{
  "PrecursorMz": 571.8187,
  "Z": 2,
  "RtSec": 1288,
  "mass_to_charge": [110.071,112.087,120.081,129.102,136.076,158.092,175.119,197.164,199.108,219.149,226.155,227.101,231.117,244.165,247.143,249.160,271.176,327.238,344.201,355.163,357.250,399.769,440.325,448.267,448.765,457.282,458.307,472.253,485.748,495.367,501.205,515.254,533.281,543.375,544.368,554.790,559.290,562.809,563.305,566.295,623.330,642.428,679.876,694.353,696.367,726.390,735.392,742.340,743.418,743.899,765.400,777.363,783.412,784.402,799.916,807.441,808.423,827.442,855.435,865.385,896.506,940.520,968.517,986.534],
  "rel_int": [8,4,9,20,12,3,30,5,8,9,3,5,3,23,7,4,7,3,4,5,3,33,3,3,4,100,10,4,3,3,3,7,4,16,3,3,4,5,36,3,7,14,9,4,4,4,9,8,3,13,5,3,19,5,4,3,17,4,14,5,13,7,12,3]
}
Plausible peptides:
* NDDRALGILR (high)
PTMs: none
Precursor error: +2.2 ppm
Share of listed intensity explained: 48%
Taxon: Akkermansia muciniphila
Fragment matches:
- y1, 175.119
- y4, 458.307
- y6, 642.428
- y7²⁺, 399.769
- y8²⁺, 457.282
- b4, 501.205
- b7, 742.340
- b8, 855.435
- b9, 968.517
- y1-NH3, 158.092
- y2-NH3, 271.176
- y8-NH3²⁺, 448.765
- a8, 827.442
- a9, 940.520
- parent-H2O²⁺, 562.809
- parent-NH3²⁺, 563.305
- imm R-NH3, 112.087

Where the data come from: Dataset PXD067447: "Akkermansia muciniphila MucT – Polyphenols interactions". The sample analysed here came from Akkermansia muciniphila ATCC BAA-835. Sample conditions: strain: MucT (ATCC BAA-835); material: cells; medium: basal medium; treatment: vehicle control; time: 12 h. The digesting enzyme was trypsin. Mass spectrometer: Orbitrap Exploris 480. Fragmentation method: HCD.